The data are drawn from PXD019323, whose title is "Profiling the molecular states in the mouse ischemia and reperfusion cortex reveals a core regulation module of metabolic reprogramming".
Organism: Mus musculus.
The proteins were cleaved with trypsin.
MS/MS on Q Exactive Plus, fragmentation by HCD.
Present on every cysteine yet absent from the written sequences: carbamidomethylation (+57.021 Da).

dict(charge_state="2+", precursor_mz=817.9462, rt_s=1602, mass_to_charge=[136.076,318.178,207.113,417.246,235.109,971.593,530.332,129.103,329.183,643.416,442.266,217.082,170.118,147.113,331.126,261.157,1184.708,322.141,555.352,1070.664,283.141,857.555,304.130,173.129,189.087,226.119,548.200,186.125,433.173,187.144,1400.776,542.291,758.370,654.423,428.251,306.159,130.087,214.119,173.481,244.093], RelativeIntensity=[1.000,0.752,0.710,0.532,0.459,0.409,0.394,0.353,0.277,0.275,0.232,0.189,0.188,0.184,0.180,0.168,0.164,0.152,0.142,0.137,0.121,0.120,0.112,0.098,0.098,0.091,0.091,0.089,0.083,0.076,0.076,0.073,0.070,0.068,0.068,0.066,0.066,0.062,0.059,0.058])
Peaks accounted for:
  147.11 y1
  261.16 y2
  318.18 y3
  417.25 y4
  530.33 y5
  643.42 y6
  857.56 y7
  971.59 y8
  1070.66 y9
  1184.71 y10
  1400.78 y12
  235.11 b2
  322.14 b3
  129.10 y1-H2O
  130.09 y1-NH3
  304.13 b3-H2O
  433.17 b4-H2O
  548.20 b5-NH3
  207.11 a2
  186.13 int(NV-CO)
  189.09 int(SE-CO)
  214.12 int(NV)
  217.08 int(SE)
  244.09 int(EN)
  329.18 int(NK(hib))
  331.13 int(SEN)
  428.25 int(VNK(hib))
  442.27 int(NK(hib)L)
  555.35 int(NK(hib)LL)
  136.08 imm Y
Rank 1: YASENVNK(hib)LLVGNK
Confidence: strong
Also possible: nothing close
Modified residues: hydroxyisobutyrylation on K8
Elemental formula: C72H119N19O24
Precursor error: +6.3 ppm
Matched intensity: 89%
Bond coverage: 12 of 13
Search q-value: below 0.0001
Residues the ladder does not order: Y1-A2